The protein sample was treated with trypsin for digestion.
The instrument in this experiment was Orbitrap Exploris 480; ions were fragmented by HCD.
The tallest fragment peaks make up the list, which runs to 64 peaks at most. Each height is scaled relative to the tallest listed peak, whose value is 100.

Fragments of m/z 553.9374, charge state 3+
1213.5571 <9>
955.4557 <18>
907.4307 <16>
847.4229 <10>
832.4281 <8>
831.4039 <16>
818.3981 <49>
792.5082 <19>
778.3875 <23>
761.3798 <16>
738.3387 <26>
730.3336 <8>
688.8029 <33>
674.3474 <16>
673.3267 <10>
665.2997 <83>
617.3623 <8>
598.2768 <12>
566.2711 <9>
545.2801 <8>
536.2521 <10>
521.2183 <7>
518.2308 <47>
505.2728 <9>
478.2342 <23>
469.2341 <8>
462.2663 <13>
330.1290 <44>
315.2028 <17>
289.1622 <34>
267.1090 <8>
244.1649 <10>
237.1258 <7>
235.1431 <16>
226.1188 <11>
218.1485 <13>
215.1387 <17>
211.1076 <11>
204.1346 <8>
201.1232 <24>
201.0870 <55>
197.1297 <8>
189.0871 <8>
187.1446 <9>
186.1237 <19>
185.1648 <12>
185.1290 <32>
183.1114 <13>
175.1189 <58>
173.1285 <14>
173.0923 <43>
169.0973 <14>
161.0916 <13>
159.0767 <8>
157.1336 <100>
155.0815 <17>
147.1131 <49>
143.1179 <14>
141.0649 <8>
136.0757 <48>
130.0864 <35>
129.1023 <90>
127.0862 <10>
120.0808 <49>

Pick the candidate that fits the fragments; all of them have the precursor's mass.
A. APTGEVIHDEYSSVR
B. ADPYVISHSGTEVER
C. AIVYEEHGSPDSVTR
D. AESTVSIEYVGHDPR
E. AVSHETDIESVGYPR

Selected: C, AIVYEEHGSPDSVTR. Series b and y, matched ions: 2 for A, 1 for B, 11 for C, 2 for D and 1 for E.

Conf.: 99%
Labelled peaks:
175.1189  y(1)
462.2663  y(4)
674.3474  y(6)
761.3798  y(7)
818.3981  y(8)
955.4557  y(9)
478.2342  y(9)++
1213.5571  y(11)
688.8029  y(12)++
738.3387  y(13)++
185.1290  b(2)
469.2341  y(9)-H2O++
598.2768  y(11)-H2O++
157.1336  a(2)
136.0757  Imm-Y
Another precursor seems to contribute: AEEIFGGDNR [z=2] - b(2) 201.0870, y(2) 289.1622, b(3) 330.1290, y(5) 518.2308, y(6) 665.2997, y(7) 778.3875, y(8) 907.4307